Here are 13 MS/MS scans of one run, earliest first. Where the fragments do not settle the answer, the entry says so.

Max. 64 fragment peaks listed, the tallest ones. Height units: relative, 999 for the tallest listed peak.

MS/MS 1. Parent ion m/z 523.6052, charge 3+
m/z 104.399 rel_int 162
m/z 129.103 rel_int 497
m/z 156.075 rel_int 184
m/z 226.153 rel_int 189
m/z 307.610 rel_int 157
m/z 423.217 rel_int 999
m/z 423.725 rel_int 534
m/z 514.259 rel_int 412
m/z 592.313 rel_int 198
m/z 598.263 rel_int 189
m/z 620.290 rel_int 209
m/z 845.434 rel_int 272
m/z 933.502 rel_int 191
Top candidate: TNAVTDKLKDQQAH (0.60)
Peak identities:
156.075: y1
592.313: y10²⁺
598.263: y5

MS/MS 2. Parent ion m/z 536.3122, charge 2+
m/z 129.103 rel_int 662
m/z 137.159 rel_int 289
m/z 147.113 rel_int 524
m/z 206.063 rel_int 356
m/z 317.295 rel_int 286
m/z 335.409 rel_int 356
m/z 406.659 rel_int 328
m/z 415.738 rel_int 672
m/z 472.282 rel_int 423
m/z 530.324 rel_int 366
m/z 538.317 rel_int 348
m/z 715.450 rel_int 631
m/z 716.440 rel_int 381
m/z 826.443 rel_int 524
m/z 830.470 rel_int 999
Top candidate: GALDGKVNAVK (0.99)
Modified residues: none | Precursor error: +1.3 ppm | Order taken from the database: G1-A2, G5-K6, V7-A9
Peak identities:
129.103: y1-H2O
147.113: y1
415.738: y8²⁺
472.282: y9²⁺
530.324: y5
715.450: y7
826.443: b9
830.470: y8

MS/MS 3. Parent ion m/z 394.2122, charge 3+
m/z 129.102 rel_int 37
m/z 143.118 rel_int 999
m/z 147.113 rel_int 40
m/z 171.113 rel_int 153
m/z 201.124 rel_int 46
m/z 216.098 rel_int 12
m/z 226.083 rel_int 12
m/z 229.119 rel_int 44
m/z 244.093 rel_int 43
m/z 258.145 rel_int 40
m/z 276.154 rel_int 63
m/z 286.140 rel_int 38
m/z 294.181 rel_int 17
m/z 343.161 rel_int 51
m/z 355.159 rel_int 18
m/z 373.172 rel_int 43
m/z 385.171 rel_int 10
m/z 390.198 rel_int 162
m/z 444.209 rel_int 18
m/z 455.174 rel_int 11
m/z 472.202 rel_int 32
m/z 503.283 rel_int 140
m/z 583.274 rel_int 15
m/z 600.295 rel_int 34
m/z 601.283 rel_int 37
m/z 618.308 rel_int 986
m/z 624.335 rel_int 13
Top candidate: VADATVSKDFK (0.99)
Modified residues: none | Precursor error: +1.0 ppm | Order taken from the database: V1-A2, A4-V6, S7-D9
Peak identities:
129.102: y1-H2O
143.118: a2
147.113: y1
171.113: b2
201.124: int. TV
258.145: a3
286.140: b3
294.181: y2
624.335: y5

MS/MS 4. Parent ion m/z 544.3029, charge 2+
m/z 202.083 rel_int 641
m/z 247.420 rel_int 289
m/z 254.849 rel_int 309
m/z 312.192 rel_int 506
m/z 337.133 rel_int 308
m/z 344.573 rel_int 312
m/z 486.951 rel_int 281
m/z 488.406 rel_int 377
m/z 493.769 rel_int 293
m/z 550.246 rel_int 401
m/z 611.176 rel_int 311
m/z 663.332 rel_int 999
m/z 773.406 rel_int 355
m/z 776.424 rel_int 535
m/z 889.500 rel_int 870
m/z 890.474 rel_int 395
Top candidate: TPLIISGSGDK (0.90)
Modified residues: none | Precursor error: -0.8 ppm | Order taken from the database: T1-P2, S6-K11
Peak identities:
202.083: int. GSG
312.192: b3
550.246: y6
663.332: y7
776.424: y8
889.500: y9

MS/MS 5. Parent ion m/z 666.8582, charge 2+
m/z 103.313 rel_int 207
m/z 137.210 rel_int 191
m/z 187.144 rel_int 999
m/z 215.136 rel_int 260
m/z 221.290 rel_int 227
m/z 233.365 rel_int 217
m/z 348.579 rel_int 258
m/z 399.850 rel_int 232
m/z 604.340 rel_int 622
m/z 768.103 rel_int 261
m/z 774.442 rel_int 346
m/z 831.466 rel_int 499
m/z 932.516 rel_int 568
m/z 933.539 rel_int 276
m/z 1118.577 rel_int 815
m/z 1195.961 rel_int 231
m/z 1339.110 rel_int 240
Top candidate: TLGETGGIGTVATR (0.90)
Modified residues: none | Precursor error: -2.0 ppm | Order taken from the database: T1-L2, G3-E4, G7-I8, G9-R14
Peak identities:
187.144: a2
215.136: b2
604.340: y6
774.442: y8
831.466: y9
932.516: y10
1118.577: y12

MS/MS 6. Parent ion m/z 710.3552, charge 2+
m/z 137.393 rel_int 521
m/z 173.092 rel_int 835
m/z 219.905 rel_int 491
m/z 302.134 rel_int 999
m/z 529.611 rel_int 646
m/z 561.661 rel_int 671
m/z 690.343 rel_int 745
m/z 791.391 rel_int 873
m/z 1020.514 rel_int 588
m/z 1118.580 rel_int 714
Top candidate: TAEVEVTPDMTVK (0.90)
Modified residues: none | Precursor error: -0.3 ppm | Order taken from the database: T1-A2, V4-V6, P8-K13
Peak identities:
173.092: b2
302.134: b3
690.343: y6
791.391: y7
1118.580: y10

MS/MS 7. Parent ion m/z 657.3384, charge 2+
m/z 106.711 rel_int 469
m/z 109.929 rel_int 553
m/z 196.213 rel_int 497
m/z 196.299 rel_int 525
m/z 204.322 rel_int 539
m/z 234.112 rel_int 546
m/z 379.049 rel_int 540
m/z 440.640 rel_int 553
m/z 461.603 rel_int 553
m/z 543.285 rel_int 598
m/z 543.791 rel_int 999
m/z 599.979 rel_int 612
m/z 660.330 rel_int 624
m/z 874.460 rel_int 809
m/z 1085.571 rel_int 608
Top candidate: IDPNTLDLQER (0.90)
Modified residues: none | Precursor error: -0.0 ppm | Order taken from the database: I1-D2, P3-N4, T5-L6, D7-R11
Peak identities:
543.285: y9²⁺
660.330: y5
874.460: y7
1085.571: y9

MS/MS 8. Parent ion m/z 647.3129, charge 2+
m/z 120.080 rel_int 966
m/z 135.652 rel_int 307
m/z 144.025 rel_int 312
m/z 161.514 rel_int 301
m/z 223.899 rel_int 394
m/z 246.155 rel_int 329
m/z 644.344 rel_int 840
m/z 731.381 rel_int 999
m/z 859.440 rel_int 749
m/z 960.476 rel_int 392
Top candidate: DAFTQSPGMLAR (0.90)
Modified residues: none | Precursor error: -5.5 ppm | Order taken from the database: D1-F3, P7-L10, A11-R12
Peak identities:
120.080: F immonium
246.155: y2
644.344: y6
731.381: y7
859.440: y8
960.476: y9

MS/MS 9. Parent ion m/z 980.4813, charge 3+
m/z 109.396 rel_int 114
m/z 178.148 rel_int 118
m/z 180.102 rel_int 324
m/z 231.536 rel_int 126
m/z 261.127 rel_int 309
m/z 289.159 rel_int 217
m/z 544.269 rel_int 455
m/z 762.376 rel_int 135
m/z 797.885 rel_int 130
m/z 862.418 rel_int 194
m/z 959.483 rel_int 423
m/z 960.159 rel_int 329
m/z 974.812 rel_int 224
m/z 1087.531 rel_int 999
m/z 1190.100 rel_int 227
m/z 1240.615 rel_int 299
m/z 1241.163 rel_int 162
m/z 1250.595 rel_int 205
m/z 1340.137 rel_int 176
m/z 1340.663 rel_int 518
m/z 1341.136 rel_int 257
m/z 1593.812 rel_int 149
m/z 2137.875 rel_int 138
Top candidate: IM(ox)AETLEKNAIDKSEYPQTTELENR (0.90)
Modified residues: oxidation on M2 | Precursor error: -0.3 ppm | Order taken from the database: I1-M2, A3-D12, K13-E15, P17-Q18, T19-E23, N24-R25
Peak identities:
261.127: b2
289.159: y2
544.269: y9²⁺
797.885: y13²⁺
862.418: y7
974.812: parent-NH3³⁺
1087.531: y9
1250.595: y10
1340.137: y23²⁺

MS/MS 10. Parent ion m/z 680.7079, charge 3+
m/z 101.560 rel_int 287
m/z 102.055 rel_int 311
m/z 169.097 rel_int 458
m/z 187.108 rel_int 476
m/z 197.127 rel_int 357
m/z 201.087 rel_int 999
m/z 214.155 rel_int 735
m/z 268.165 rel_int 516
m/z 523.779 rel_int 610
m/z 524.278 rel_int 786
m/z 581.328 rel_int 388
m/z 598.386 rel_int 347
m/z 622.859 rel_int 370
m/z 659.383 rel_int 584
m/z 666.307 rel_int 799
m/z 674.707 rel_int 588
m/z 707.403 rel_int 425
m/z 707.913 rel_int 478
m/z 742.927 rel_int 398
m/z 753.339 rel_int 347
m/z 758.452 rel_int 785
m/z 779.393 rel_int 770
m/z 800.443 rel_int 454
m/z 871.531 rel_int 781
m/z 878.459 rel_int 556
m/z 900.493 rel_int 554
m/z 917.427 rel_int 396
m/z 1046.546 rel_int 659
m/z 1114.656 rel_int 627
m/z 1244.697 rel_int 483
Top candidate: QIAENAGLEGSVIVNELRK (0.90)
Modified residues: none | Precursor error: +0.4 ppm | Order taken from the database: Q1-N5, G7-E9, G10-V12, N15-K19
Peak identities:
102.055: E immonium
214.155: a2
659.383: y5
674.707: parent-H2O³⁺
707.403: y13²⁺
742.927: y14²⁺
758.452: y6
779.393: b8-H2O
871.531: y7
1114.656: y10

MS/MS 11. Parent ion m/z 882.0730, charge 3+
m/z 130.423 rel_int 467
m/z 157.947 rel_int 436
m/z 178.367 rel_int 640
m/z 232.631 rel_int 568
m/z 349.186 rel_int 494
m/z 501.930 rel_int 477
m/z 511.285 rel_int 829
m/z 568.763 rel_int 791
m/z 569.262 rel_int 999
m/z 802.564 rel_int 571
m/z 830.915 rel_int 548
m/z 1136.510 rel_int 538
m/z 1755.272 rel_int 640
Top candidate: SLYEEWKEAASVDPEEDEKAYR (0.60)
Peak identities:
568.763: b9²⁺
569.262: b9²⁺ isotope
1136.510: b9

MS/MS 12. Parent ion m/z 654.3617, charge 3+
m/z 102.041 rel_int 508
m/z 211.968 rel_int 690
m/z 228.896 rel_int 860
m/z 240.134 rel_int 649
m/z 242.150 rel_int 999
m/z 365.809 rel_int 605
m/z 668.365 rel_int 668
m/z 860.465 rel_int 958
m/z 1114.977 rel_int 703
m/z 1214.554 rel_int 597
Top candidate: IQLVGDDLFVTNTERLK (0.60)
Peak identities:
242.150: b2
668.365: y11²⁺
860.465: y15²⁺

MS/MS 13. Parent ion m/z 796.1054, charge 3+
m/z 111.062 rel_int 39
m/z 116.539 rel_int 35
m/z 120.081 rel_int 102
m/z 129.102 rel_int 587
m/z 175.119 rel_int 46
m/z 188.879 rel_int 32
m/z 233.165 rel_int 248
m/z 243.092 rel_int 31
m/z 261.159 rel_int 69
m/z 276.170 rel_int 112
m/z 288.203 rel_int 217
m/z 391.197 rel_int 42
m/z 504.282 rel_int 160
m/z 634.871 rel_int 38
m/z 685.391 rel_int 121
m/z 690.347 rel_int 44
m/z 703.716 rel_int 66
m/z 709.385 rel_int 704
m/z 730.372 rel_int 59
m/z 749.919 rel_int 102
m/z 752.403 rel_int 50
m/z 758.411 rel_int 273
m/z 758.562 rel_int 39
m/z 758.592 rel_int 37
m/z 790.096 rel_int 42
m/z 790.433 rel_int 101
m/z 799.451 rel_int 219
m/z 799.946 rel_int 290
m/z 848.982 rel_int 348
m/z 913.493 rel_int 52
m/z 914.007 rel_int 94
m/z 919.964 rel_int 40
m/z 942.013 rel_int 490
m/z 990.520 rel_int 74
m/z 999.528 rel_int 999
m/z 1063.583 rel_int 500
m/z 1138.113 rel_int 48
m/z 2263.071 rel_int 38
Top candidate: LFKDGEVVETLVGLRPESELR (0.99)
Modified residues: none | Precursor error: +1.7 ppm | Order taken from the database: L11-R15, P16-E17, S18-E19
Peak identities:
120.081: F immonium
175.119: y1
233.165: a2
261.159: b2
276.170: int. FK
288.203: y2
391.197: int. FKD
504.282: b4
634.871: y11²⁺
685.391: y12²⁺
690.347: b6
709.385: y19³⁺
730.372: y6
749.919: y13²⁺
758.411: y20³⁺
790.096: parent-H2O³⁺
790.433: parent-NH3³⁺
799.451: y14²⁺
799.946: y14²⁺ isotope
848.982: y15²⁺
913.493: y16²⁺
942.013: b17²⁺
990.520: y18-H2O²⁺
999.528: y18²⁺
1063.583: y19²⁺

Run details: The sample comes from Eubacterium maltosivorans. Cell pellets were sonicated, reduced (DTT), denatured (urea), alkylated (acrylamide), cleaned up by PAC on speedbeads, trypsin-digested overnight; peptides analysed by nanoLC-MS/MS on an Orbitrap Exploris 480. Sample conditions: material: cells; medium: basal medium with 2.5 g/L peptone and 2.5 g/L yeast extract; treatment: carnitine; dose: 20 mM; time: late exponential phase. The protease used was trypsin. Spectra were acquired by HCD fragmentation; the instrument was Orbitrap Exploris 480.